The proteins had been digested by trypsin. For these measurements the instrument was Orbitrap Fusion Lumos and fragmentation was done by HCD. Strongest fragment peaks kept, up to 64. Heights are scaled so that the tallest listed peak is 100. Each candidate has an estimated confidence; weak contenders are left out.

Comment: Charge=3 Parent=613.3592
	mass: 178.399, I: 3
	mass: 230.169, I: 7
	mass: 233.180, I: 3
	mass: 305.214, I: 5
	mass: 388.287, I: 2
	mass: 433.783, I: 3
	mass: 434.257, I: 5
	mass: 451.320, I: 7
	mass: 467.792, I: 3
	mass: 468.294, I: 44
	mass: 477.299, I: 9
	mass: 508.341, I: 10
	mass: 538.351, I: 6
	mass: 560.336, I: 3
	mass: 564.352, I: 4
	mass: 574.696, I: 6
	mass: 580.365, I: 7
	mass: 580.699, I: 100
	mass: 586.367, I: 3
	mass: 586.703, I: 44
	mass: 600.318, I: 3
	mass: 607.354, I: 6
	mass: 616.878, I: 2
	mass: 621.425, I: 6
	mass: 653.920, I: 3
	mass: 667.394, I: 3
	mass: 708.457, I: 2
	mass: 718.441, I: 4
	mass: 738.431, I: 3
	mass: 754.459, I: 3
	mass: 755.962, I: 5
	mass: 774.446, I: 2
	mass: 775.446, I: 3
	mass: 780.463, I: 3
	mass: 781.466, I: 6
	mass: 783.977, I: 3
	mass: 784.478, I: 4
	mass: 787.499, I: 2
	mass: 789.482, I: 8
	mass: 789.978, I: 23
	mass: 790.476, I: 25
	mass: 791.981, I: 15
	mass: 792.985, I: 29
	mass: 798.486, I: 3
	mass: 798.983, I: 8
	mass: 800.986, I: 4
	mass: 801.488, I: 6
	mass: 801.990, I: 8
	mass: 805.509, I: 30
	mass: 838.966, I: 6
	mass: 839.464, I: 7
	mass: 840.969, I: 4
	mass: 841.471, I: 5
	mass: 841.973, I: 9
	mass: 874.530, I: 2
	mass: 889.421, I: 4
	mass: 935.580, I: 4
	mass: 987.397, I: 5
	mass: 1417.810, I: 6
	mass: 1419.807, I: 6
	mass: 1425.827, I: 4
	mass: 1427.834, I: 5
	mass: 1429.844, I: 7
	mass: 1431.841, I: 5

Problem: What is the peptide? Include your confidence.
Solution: [TMTpro]-EK[TMTpro]S[Phospho]PSLGK[TMTpro] (firm, 99%)

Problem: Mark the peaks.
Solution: y1 at 451.320 | y2 at 508.341 | y3 at 621.425 | y4 at 708.457 | y5 at 805.509 | b1 at 434.257 | b2++ at 433.783 | y5-H2O at 787.499 | y6-H3PO4 at 874.530 | y7-H3PO4++ at 653.920 | b3-H3PO4 at 935.580 | b3-H3PO4++ at 468.294 | b5-H3PO4++ at 560.336 | b5-H2O++ at 600.318 | b6-H3PO4++ at 616.878 | precursor-H3PO4+++ at 580.699 | precursor-H2O+++ at 607.354 | whole tag at 305.214

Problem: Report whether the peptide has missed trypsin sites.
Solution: The missed-cleavage count is 1, with no cut after K2.

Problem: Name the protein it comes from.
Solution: Ribosomal L1 domain-containing protein 1 (RSL1D1, O76021), residues 441 to 448.

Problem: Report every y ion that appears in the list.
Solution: y1, y2, y3, y4 and y5.